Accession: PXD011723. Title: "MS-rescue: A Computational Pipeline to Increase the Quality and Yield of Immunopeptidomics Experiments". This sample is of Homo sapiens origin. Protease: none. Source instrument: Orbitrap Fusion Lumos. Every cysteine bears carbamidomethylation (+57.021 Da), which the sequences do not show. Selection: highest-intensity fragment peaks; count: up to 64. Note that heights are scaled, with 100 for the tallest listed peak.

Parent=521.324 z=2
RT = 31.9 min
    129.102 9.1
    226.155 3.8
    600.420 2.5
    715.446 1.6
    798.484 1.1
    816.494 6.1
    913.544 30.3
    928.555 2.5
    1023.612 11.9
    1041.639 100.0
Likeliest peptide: KPTDKLRAL
ID confidence: firm
Next best: none
Modifications: none; Elemental formula: C46H84N14O13; Matched intensity: 86%; Cleavages seen: 4 of 8; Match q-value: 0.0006; Residues the ladder does not order: K5-L9
Peak assignments: {"1041.639": "p", "913.544": "y8", "816.494": "y7", "226.155": "b2", "600.420": "y5", "715.446": "y6", "798.484": "y7-H2O"}